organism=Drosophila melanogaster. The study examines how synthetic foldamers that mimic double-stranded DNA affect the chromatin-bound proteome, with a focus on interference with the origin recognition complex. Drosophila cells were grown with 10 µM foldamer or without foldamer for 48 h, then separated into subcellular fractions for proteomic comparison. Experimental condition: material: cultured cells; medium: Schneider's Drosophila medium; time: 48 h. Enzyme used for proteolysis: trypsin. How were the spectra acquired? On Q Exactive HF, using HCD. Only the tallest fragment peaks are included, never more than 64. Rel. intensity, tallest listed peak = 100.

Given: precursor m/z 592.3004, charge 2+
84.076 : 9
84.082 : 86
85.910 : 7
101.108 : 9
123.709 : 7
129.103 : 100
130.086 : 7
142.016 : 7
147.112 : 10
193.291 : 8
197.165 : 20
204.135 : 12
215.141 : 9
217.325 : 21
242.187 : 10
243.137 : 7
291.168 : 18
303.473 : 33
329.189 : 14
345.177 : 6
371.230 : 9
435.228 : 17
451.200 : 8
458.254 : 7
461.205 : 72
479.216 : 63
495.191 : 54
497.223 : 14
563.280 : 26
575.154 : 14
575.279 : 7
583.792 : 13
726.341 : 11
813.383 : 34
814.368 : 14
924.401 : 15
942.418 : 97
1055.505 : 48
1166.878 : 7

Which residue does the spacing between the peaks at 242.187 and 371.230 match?
gap=129.043; residue=glutamate (E); residue mass=129.043

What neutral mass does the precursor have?
The expression (m/z − 1.00728) × 2 evaluates to 1182.586 Da.

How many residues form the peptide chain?
The peptide has 11 residues.

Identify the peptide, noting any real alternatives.
KIESYGSQSGK (prob. 99%)

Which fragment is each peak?
y(1) at 147.112; y(2) at 204.135; y(3) at 291.168; y(6) at 563.280; y(7) at 726.341; y(8) at 813.383; y(9) at 942.418; y(10) at 1055.505; b(2) at 242.187; b(3) at 371.230; y(1)-18 at 129.103; y(1)-17 at 130.086; y(9)-18 at 924.401; a(1) at 101.108; parent-17^2 at 583.792; K-17 immonium at 84.082

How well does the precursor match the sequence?
Computed m/z 592.3013, giving -1.5 ppm error.

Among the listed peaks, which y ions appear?
y1, y2, y3, y6, y7, y8, y9 and y10.

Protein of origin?
Peptidyl-prolyl cis-trans isomerase (Cyp1, P25007), residues 204 to 214 (other genes whose proteins hold it: 1).